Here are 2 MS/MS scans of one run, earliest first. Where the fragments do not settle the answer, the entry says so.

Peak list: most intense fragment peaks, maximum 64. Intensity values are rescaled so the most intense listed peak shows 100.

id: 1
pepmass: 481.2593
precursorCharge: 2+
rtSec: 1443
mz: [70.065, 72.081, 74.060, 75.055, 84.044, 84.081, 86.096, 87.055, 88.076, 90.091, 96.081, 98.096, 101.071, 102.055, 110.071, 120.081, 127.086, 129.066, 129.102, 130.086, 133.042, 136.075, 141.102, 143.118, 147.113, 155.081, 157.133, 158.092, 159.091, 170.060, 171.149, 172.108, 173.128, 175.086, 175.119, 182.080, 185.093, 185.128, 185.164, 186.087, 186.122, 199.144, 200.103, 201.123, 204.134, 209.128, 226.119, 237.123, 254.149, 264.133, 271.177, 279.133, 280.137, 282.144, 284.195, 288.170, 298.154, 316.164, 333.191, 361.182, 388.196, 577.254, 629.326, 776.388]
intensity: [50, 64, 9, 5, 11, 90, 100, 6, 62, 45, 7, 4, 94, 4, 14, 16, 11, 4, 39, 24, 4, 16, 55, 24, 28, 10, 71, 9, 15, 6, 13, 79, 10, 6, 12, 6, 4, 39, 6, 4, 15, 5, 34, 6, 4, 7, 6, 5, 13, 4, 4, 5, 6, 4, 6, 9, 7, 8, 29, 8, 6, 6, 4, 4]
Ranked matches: not identified
Measured neutral mass: 960.504 Da

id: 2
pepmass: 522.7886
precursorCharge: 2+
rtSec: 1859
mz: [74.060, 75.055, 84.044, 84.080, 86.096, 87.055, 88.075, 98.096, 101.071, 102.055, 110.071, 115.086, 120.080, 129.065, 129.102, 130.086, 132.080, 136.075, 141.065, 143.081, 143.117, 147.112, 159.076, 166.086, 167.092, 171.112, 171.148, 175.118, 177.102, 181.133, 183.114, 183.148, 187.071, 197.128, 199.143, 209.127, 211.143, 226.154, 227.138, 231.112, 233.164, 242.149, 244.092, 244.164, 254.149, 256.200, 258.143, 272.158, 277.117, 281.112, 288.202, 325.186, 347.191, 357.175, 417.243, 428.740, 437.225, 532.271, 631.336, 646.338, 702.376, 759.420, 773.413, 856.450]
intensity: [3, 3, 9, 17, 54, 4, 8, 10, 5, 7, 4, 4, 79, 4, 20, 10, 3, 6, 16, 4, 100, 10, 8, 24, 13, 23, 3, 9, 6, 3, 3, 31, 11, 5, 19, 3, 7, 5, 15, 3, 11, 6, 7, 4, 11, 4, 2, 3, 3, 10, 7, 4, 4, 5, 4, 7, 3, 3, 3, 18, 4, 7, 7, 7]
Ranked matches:
1) (cam)-LTAAVDELR - 75%
2) other - 25%
Measured neutral mass: 1043.563 Da
Annotation:
143.117 a1
86.096 L/I immonium
171.112 b1
254.149 b2-H2O
84.044 E-H2O immonium
175.118 y1
288.202 y2
102.055 E immonium
773.413 y7
856.450 y8-H2O
242.149 internal AAV
357.175 internal AAVD
325.186 b3-H2O
702.376 y6
244.164 a2
417.243 y3
74.060 T immonium
272.158 b2
631.336 y5
532.271 y4

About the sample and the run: The sample was digested using trypsin. Note that fragmentation was by HCD.